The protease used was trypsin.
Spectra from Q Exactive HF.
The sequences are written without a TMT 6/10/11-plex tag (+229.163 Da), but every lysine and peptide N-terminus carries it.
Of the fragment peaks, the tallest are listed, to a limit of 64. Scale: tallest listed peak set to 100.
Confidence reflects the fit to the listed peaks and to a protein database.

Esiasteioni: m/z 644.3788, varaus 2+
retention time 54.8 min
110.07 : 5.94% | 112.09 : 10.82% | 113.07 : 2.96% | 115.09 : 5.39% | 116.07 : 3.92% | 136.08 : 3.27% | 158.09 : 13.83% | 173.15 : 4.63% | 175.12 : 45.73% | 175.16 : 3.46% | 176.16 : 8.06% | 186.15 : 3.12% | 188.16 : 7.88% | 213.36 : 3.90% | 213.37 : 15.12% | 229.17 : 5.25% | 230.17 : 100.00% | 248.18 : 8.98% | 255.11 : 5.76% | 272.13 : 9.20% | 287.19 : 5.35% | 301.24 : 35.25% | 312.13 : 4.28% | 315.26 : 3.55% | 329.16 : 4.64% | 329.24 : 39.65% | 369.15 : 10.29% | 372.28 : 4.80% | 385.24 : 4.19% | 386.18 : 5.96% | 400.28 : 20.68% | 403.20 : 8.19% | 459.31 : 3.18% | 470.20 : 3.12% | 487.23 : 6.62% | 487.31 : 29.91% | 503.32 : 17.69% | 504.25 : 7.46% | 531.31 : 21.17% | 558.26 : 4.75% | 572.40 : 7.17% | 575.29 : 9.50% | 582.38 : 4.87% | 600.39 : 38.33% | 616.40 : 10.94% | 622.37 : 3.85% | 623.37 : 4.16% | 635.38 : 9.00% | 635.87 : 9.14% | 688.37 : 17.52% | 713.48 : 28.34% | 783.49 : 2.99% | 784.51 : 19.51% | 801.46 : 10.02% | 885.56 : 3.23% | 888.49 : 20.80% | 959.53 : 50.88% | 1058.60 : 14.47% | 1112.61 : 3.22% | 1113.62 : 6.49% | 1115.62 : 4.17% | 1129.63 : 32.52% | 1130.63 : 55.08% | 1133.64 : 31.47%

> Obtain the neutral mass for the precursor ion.
Computed: 1286.743 Da. Method: (m/z − 1.00728) × 2.

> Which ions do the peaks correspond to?
mz,ion
175.12,y1 +R
403.20,y4 +GGN
504.25,y5 +T
575.29,y6 +A
688.37,y7 +L
801.46,y8 +I
888.49,y9 +S
959.53,y10 +A
329.24,b1 +V
400.28,b2 +A
487.31,b3 +S
600.39,b4 +I
713.48,b5 +L
784.51,b6 +A
885.56,b7 +T
158.09,y1-NH3
272.13,y2-NH3
329.16,y3-NH3
386.18,y4-NH3
487.23,y5-NH3
558.26,y6-NH3
582.38,b4-H2O
301.24,a1
372.28,a2
459.31,a3
572.40,a4
635.38,precursor-H2O++
635.87,precursor-NH3++
385.24,ASIL internal
112.09,imm. R-NH3
230.17,tag ion

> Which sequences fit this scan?
VASILATGGNR [0.99]

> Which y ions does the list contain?
y1, y4, y5, y6, y7, y8, y9 and y10.

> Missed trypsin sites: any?
It has none.

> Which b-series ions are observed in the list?
b1, b2, b3, b4, b5, b6 and b7.

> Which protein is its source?
Growth hormone inducible transmembrane protein (GHITM, K9K4F5), residues 333 to 343.